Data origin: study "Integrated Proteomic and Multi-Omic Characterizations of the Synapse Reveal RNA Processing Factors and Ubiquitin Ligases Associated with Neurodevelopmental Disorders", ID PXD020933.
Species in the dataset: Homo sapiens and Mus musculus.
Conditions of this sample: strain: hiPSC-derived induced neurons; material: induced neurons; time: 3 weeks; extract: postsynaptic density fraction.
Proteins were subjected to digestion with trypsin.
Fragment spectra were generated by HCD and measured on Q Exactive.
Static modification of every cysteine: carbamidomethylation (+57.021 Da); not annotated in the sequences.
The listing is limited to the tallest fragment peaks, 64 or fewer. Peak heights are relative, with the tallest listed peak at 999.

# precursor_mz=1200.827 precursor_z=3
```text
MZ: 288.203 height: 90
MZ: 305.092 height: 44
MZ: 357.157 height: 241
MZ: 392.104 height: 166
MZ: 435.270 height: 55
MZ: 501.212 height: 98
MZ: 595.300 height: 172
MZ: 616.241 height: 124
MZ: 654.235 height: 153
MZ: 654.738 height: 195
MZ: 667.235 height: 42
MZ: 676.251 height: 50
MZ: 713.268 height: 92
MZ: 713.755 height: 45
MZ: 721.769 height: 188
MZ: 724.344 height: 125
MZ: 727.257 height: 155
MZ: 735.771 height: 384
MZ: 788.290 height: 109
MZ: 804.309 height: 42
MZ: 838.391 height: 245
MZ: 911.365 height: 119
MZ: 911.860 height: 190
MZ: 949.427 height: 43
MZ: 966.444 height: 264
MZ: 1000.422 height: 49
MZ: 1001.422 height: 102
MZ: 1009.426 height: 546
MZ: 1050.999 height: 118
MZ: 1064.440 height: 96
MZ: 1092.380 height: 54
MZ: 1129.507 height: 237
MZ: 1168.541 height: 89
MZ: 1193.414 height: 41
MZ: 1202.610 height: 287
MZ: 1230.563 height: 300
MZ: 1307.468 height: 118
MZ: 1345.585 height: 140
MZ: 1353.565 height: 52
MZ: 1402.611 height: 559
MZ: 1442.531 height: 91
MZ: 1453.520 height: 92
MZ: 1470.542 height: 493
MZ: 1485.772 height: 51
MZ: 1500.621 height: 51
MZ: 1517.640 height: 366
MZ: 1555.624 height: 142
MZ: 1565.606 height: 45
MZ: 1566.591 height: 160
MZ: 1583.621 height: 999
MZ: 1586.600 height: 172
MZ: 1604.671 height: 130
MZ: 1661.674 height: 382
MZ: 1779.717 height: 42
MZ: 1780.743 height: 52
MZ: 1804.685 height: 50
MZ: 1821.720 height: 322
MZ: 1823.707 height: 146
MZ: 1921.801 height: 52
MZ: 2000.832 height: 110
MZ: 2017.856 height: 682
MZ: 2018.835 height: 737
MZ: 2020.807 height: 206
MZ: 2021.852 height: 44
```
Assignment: CACQFQCHTNYIPVCGSN(deam)GDTYQNECFLR
Reliability: 99%
Mods: deamidation on N18; Calculated monoisotopic mass: 3599.4421 Da; Backbone bonds with an ion: 21 of 28; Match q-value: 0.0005; Precursor neutral mass: 3599.459 Da; Residues the ladder does not order: C1-C3, Q4-F5, Q6-H8, P13-V14, L28-R29
Matched peaks: y(2) = 288.203, y(3) = 435.270, y(4) = 595.300, y(5) = 724.344, y(6) = 838.391, y(7) = 966.444, y(8) = 1129.507, y(9) = 1230.563, y(10) = 1345.585, y(11) = 1402.611, y(12) = 1517.640, y(13) = 1604.671, y(14) = 1661.674, y(15) = 1821.720, y(15)^2 = 911.365, y(17) = 2017.856, y(17)^2 = 1009.426, b(3) = 392.104, b(5) = 667.235, b(8) = 1092.380, b(9) = 1193.414, b(10) = 1307.468, b(10)^2 = 654.235, b(11) = 1470.542, b(11)^2 = 735.771, b(12) = 1583.621, b(14) = 1779.717, y(7)-17 = 949.427, y(12)-17 = 1500.621, y(15)-17 = 1804.685, y(17)-17 = 2000.832, y(17)-18^2 = 1000.422, b(11)-17 = 1453.520, b(11)-17^2 = 727.257, b(12)-18 = 1565.606, b(12)-17 = 1566.591, a(11) = 1442.531, a(12) = 1555.624, int(CGS) = 305.092, int(PVC) = 357.157, int(PVCGS) = 501.212, int(PVCGSN(deam)) = 616.241, b(10)^2 M+1 = 654.738, y(15)^2 M+1 = 911.860